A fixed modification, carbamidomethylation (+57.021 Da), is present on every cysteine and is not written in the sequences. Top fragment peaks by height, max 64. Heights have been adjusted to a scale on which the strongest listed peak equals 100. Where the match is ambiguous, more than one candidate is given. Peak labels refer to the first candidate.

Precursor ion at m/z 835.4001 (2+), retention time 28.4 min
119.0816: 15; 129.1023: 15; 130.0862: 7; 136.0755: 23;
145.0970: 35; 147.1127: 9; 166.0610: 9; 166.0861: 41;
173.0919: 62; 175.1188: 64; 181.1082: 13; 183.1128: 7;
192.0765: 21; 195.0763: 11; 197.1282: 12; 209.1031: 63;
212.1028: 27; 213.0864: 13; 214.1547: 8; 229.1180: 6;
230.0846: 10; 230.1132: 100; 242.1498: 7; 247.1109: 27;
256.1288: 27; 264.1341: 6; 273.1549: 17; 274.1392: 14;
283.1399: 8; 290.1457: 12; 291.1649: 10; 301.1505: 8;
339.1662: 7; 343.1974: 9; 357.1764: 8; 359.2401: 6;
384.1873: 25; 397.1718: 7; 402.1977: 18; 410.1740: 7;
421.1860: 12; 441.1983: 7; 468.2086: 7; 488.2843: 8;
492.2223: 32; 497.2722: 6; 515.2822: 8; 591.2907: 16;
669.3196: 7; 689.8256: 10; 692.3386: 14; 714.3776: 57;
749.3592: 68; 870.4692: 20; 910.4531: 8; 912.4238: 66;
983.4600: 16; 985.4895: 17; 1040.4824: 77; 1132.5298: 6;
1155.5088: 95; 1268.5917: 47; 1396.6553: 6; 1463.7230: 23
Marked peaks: [(136.0755, "immonium Y"), (145.0970, "a2"), (173.0919, "b2"), (175.1188, "y1"), (212.1028, "internal TQ-18"), (214.1547, "internal QL-28"), (229.1180, "internal LD"), (230.1132, "internal TQ"), (242.1498, "internal QL"), (256.1288, "b3-18"), (274.1392, "b3"), (283.1399, "internal ATQ-18"), (290.1457, "y2"), (301.1505, "internal ATQ"), (343.1974, "internal TQL"), (357.1764, "internal QLD"), (384.1873, "b4-18"), (402.1977, "b4"), (421.1860, "y3"), (492.2223, "y4"), (497.2722, "b5-18"), (515.2822, "b5"), (591.2907, "y5"), (669.3196, "b7-18"), (689.8256, "y13-18^2+"), (692.3386, "y6"), (749.3592, "y7"), (912.4238, "y8"), (983.4600, "y9"), (1040.4824, "y10"), (1155.5088, "y11"), (1268.5917, "y12"), (1396.6553, "y13")]
First choice: TATQLDGAYGTVAMDR, very high, 99%
Monoisotopic mass: 1668.7777 Da; Taxon: Aliivibrio salmonicida; Precursor neutral mass: 1668.786 Da; Stretches of unproven order: T1-A2

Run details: Sample origin: Aliivibrio salmonicida LFI1238. The enzyme used for digestion was trypsin. Acquisition: HCD on Q Exactive.